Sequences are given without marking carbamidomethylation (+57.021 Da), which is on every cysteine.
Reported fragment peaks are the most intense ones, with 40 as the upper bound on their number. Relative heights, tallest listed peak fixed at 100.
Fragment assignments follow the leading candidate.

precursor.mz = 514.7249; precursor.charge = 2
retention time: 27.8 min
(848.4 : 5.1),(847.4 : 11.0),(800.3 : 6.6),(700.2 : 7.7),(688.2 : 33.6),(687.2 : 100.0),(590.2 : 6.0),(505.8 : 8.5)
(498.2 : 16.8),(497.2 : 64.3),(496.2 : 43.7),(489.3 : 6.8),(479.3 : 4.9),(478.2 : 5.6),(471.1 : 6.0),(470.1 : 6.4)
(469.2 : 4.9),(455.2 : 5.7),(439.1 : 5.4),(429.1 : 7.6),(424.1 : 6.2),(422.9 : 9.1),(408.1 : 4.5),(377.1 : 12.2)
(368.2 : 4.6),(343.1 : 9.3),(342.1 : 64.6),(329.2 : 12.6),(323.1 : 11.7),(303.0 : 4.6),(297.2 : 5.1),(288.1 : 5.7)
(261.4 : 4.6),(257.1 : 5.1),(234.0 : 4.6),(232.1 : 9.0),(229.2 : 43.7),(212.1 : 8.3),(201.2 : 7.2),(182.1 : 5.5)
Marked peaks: 182.1 [y1]; 201.2 [a2]; 212.1 [b2-17]; 229.2 [b2]; 329.2 [y2]; 342.1 [b3]; 489.3 [y3]; 505.8 [p-18(2+)]; 590.2 [y4]; 687.2 [y5]; 688.2 [y5+i]; 700.2 [b6]; 800.3 [y6]; 847.4 [b7]; 848.4 [b7+i]
Candidate: VELPTCM[+15.9949]Y (very strong)
Modifications: oxidation on M7
Intensity explained: 55%
Cleavages seen: 6 of 7
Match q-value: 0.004
Source protein: Aminoacyl tRNA synthase complex-interacting multifunctional protein 2 (AIMP2, Q13155)
Position in protein: 18-25
Protein's organism: Homo sapiens
Observed mass: 1027.435 Da
Cleavage: one end was not made by the enzyme

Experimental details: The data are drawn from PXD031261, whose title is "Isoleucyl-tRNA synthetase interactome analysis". The sample under study is from Homo sapiens. Protein digestion was performed with trypsin. Run on Orbitrap Fusion Lumos, fragmented with CID. Fragment m/z values are accurate only to about 0.5.